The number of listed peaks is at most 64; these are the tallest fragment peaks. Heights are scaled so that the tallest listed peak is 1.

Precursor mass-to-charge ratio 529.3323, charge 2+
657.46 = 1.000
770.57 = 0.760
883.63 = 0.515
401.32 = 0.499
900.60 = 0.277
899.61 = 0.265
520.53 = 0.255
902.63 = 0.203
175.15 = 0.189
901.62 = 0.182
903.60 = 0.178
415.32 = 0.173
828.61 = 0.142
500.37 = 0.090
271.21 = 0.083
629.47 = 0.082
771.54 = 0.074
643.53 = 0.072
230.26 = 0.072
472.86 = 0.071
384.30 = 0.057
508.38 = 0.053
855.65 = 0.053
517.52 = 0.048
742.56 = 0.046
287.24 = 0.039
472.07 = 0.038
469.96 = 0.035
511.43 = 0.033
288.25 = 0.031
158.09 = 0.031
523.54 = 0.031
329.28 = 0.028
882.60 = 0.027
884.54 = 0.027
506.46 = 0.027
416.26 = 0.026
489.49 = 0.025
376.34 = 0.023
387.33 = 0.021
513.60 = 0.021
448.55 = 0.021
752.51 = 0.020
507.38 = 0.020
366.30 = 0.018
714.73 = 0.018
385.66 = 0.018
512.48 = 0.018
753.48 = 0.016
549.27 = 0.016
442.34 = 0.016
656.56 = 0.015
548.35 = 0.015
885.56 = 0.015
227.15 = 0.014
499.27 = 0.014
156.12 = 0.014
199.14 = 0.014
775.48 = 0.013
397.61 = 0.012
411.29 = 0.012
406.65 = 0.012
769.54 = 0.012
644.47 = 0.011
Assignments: {"175.15": "y1", "288.25": "y2", "401.32": "y3", "643.53": "y5", "287.24": "b1", "415.32": "b2", "657.46": "b4", "770.57": "b5", "883.63": "b6", "158.09": "y1-NH3", "271.21": "y2-NH3", "384.30": "y3-NH3", "511.43": "b3-NH3", "387.33": "a2", "500.37": "a3", "629.47": "a4", "742.56": "a5", "855.65": "a6", "520.53": "precursor-H2O++", "416.26": "b2 13C", "644.47": "y5 13C", "884.54": "b6 13C"}
First choice: (+229.16)-GQLELLR
Probability: 98%
Modifications: a TMT 6/10/11-plex tag on the N-terminus | Formula: C44[13C]4H85N12[15N]O13 | Calculated monoisotopic mass: 1056.6494 Da | Error: +0.6 ppm | Intensity explained: 65% | Backbone bonds with an ion: 5 of 6 | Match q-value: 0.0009 | Source protein: Protein-lysine N-trimethyltransferase SMYD5 (SMYD5, Q6GMV2) | Taxon: Homo sapiens | Order taken from the database: L3-E4

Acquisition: This one is from Homo sapiens. Sample conditions: run type: fraction series; strain: Jurkat; material: cells; health: T-cell acute lymphoblastic leukemia cell line; time: 4 hours; tmt channels: vehicle (DMSO) x3, ALV1 1 µM, ALV2 1 µM; fraction: 13. Proteolysis was carried out with trypsin. For these measurements the instrument was Orbitrap Fusion Lumos and fragmentation was done by CID. MS2 resolution: low (0.5 m/z tolerance).